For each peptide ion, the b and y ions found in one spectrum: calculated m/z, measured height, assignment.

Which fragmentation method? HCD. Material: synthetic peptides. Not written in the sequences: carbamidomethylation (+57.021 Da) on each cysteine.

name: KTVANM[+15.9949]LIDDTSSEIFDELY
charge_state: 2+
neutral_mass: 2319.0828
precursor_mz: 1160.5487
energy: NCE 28
mass_to_charge: [182.081, 295.165, 329.218, 400.255, 424.208, 539.235, 609.805, 653.321, 686.303, 761.359, 774.418, 817.901, 887.502, 891.435, 948.948, 1002.529, 1013.470, 1070.012, 1117.556, 1218.604, 1305.635, 1392.667, 1521.710]
int: [210, 320, 90, 160, 70, 100, 100, 70, 250, 699, 310, 559, 899, 270, 519, 230, 999, 310, 200, 210, 130, 90, 90]
annotation: ["y1", "y2", "b3", "b4", "y3", "y4", "b11 2+", "b12 2+", "y5", "b14 2+", "b7", "b15 2+", "b8", "b16 2+", "b17 2+", "b9", "b18 2+", "b19 2+", "b10", "b11", "b12", "b13", "b14"]

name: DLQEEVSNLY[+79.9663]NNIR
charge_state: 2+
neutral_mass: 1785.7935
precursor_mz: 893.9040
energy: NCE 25
mass_to_charge: [175.119, 229.118, 288.203, 357.177, 402.246, 486.219, 516.289, 586.777, 615.262, 714.330, 715.819, 759.319, 779.849, 801.362, 872.403, 986.445, 1028.490, 1073.478, 1172.546, 1301.589, 1430.631]
int: [80, 100, 30, 160, 40, 200, 120, 20, 290, 190, 20, 380, 110, 60, 180, 290, 100, 999, 370, 180, 140]
annotation: ["y1", "b2", "y2", "b3", "y3", "b4", "y4", "y9 2+", "b5", "b6", "y11 2+", "y5", "y12 2+", "b7", "y6", "y7", "b9", "y8", "y9", "y10", "y11"]

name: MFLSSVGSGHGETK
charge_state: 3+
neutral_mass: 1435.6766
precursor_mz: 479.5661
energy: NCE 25
mass_to_charge: [147.113, 248.160, 279.116, 358.172, 386.683, 392.200, 434.225, 436.217, 479.232, 479.733, 523.249, 571.283, 579.791, 628.305, 653.325, 715.337, 772.358, 871.427, 958.459, 1045.491]
int: [30, 150, 490, 20, 100, 70, 60, 140, 20, 290, 779, 90, 999, 70, 400, 80, 460, 80, 110, 140]
annotation: ["y1", "y2", "b2", "y7 2+", "y8 2+", "b3", "y4", "y9 2+", "b4", "y10 2+", "y11 2+", "y5", "y12 2+", "y6", "y13 2+", "y7", "y8", "y9", "y10", "y11"]

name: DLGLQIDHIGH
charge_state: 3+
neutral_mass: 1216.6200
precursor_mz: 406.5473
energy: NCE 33
mass_to_charge: [156.077, 213.098, 229.118, 232.124, 286.140, 289.638, 326.182, 346.180, 399.224, 410.209, 463.241, 466.751, 495.262, 578.268, 691.352, 819.411]
int: [999, 797, 417, 164, 139, 76, 506, 89, 25, 215, 405, 89, 152, 506, 480, 139]
annotation: ["y1", "y2", "b2", "y4 2+", "b3", "y5 2+", "y3", "y6 2+", "b4", "y7 2+", "y4", "y8 2+", "y9 2+", "y5", "y6", "y7"]

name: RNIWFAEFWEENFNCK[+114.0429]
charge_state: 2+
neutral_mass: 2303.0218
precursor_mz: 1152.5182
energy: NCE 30
mass_to_charge: [261.156, 271.151, 384.235, 421.186, 535.229, 570.315, 682.298, 717.383, 788.420, 796.341, 885.407, 917.463, 925.383, 1022.444, 1054.426, 1064.531, 1240.505, 1250.611, 1379.653, 1387.574, 1508.696, 1622.739, 1769.807, 1883.850]
int: [609, 90, 190, 999, 579, 340, 350, 390, 380, 240, 50, 659, 120, 60, 140, 579, 110, 400, 350, 120, 230, 230, 60, 120]
annotation: ["y1", "b2", "b3", "y2", "y3", "b4", "y4", "b5", "b6", "y5", "b13 2+", "b7", "y6", "b15 2+", "y7", "b8", "y8", "b9", "b10", "y9", "b11", "b12", "b13", "b14"]

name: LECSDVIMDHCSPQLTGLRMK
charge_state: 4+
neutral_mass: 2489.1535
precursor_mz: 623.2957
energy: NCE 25
mass_to_charge: [147.113, 243.134, 353.207, 403.165, 409.749, 476.580, 522.305, 558.602, 596.297, 604.360, 605.224, 629.320, 645.836, 667.662, 696.673, 704.292, 705.408, 714.366, 724.286, 750.016, 771.879, 772.813, 793.030, 818.492, 836.842, 837.400, 893.942, 943.476, 1000.989, 1043.603, 1044.505]
int: [20, 260, 30, 50, 20, 20, 40, 30, 30, 80, 10, 30, 20, 40, 220, 30, 120, 50, 20, 999, 60, 20, 180, 50, 40, 140, 140, 50, 90, 20, 50]
annotation: ["y1", "b2", "y6 2+", "b3", "y7 2+", "y12 3+", "y9 2+", "y14 3+", "y15 3+", "y5", "b5", "y16 3+", "y11 2+", "y17 3+", "y18 3+", "b6", "y6", "y12 2+", "b12 2+", "y19 3+", "y13 2+", "b13 2+", "y20 3+", "y7", "b14 2+", "y14 2+", "y15 2+", "y16 2+", "y17 2+", "y9", "y18 2+"]

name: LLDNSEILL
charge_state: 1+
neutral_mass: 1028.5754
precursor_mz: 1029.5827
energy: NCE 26
mass_to_charge: [227.175, 456.245, 672.320, 785.404, 898.488]
int: [70, 130, 999, 919, 460]
annotation: ["b2", "b4", "b6", "b7", "b8"]

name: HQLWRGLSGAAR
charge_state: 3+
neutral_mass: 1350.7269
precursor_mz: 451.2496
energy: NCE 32
mass_to_charge: [175.119, 266.125, 361.198, 374.215, 379.209, 389.709, 394.230, 461.247, 487.270, 518.278, 543.812, 553.796, 565.288, 574.331, 589.315, 607.841, 631.352]
int: [120, 100, 50, 40, 20, 10, 30, 120, 120, 20, 659, 30, 20, 20, 10, 999, 120]
annotation: ["y1", "b2", "b5 2+", "y4", "b3", "b6 2+", "y8 2+", "y5", "y9 2+", "b9 2+", "y10 2+", "b10 2+", "b4", "y6", "b11 2+", "y11 2+", "y7"]

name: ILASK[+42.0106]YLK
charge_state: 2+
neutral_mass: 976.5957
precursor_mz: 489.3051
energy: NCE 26
mass_to_charge: [147.113, 227.175, 260.197, 298.213, 376.221, 423.260, 432.763, 593.366, 680.398, 751.435, 864.519]
int: [20, 250, 10, 20, 20, 20, 30, 20, 130, 999, 260]
annotation: ["y1", "b2", "y2", "b3", "y6 2+", "y3", "y7 2+", "y4", "y5", "y6", "y7"]

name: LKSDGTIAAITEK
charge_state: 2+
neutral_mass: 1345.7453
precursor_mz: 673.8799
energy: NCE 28
mass_to_charge: [147.113, 242.186, 276.155, 329.218, 377.203, 444.245, 490.287, 561.324, 602.314, 617.338, 632.361, 715.398, 745.445, 786.436, 846.493, 857.473, 903.515, 970.557, 1018.542, 1105.573]
int: [81, 540, 54, 108, 189, 108, 81, 108, 54, 513, 162, 54, 81, 27, 54, 54, 162, 54, 135, 999]
annotation: ["y1", "b2", "y2", "b3", "y3", "b4", "y4", "y5", "b6", "y12 2+", "y6", "b7", "y7", "b8", "y8", "b9", "y9", "b10", "y10", "y11"]

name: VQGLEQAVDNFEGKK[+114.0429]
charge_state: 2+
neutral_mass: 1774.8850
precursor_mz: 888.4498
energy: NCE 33
mass_to_charge: [228.134, 261.156, 285.156, 389.251, 398.240, 446.272, 527.282, 575.315, 625.312, 655.341, 689.833, 722.383, 726.378, 746.376, 774.886, 825.446, 836.426, 838.916, 940.473, 951.453, 1050.521, 1121.559, 1201.585, 1249.617, 1378.660, 1491.744, 1548.765]
int: [699, 450, 999, 370, 160, 929, 130, 360, 20, 70, 20, 370, 160, 20, 40, 50, 450, 40, 20, 769, 559, 579, 30, 220, 350, 60, 370]
annotation: ["b2", "y1", "b3", "y2", "b4", "y3", "b5", "y4", "y10 2+", "b6", "y11 2+", "y5", "b7", "y12 2+", "y13 2+", "b8", "y6", "y14 2+", "b9", "y7", "y8", "y9", "b11", "y10", "y11", "y12", "y13"]